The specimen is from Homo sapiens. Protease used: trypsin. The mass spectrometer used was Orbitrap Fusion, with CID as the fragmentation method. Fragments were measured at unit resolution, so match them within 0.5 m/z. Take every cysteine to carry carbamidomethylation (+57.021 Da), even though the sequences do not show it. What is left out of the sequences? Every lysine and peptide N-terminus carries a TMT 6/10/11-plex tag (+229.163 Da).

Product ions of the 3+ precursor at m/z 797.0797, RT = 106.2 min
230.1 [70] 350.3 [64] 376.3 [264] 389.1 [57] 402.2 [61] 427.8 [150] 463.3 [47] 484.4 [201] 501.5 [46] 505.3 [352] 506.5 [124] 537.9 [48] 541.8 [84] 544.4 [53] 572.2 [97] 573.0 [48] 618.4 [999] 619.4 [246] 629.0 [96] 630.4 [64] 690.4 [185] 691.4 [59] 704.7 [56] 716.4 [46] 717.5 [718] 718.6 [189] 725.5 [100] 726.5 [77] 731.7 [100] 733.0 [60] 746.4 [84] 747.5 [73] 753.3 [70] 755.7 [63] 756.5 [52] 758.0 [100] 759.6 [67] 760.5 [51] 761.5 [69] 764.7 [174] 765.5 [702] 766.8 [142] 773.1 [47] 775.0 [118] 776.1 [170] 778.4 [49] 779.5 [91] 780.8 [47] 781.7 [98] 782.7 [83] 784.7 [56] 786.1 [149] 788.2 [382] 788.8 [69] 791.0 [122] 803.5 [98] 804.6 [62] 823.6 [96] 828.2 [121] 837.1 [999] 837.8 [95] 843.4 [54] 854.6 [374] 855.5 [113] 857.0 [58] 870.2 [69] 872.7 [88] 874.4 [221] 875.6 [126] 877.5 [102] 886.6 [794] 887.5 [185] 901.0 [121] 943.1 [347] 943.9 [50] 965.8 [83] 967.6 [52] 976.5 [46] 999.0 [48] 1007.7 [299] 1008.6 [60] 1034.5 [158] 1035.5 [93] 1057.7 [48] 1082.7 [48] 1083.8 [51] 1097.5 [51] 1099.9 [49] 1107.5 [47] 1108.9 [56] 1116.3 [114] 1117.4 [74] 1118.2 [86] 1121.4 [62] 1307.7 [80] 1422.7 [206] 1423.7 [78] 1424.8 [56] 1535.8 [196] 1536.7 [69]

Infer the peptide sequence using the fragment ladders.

The uncharged mass of the precursor at m/z 797.0797 (3+) is 2388.217 Da.

y ions, from the C-terminus, starting at water plus a proton (19.018):
y1 376.3: +357.3 = K(+229.16)
y2 505.3: +129.0 = E
y3 618.4: +113.1 = L/I
y4 717.5: +99.1 = V
y5 854.6: +137.1 = H
y6 967.6: +113.0 = L/I
y7 1082.7: +115.1 = D
Subtract the last y ion from the whole peptide (MH+): 1306.5 = a gap of unknown composition

Beginning at a proton (1.007), read the b ions from the N-terminus:
b ion 690.4: +689.4 = a gap of unknown composition
b ion 803.5: +113.1 = L/I
b ion 874.4: +70.9 = A
b ion 1034.5: +160.1 = C(+57.02)
b ion 1121.4: +86.9 = S
b ion 1307.7: +186.3 = a gap, perhaps W, or A + D, or E + G, or S + V
b ion 1422.7: +115.0 = D
b ion 1535.8: +113.1 = L/I

Sequence with mass gaps: [689.4]LACS[186.3]DLHVLEK. Each L may be isoleucine.

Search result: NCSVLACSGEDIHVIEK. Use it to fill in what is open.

The gap of 689.4 is [TMT6plex]-NC[Carbamidomethyl]SV, calculated 689.337.
The gap of 186.3 is GE, calculated 186.064.
Its calculated mass is 2388.218 Da, and the precursor gives 2388.217.

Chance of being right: 0.99
Matched peaks: 837.1 b13^2, 618.4 y3, 886.6 b14^2, 717.5 y4, 854.6 y5, 505.3 y2, 943.1 b15^2, 1007.7 b16^2, 376.3 y1, 619.4 y3 M+1, 874.4 b6, 1422.7 b11, 484.4 y6^2, 1535.8 b12, 718.6 y4 M+1, 690.4 b4, 1034.5 b7, 427.8 y5^2, 875.6 b6 M+1, 855.5 y5 M+1, 877.5 b14-H2O^2, 803.5 b5, 1035.5 b7 M+1, 541.8 y7^2, 1307.7 b10, 1423.7 b11 M+1, 1536.7 b12 M+1, 804.6 b5 M+1, 1121.4 b8, 691.4 b4 M+1, 967.6 y6, 1082.7 y7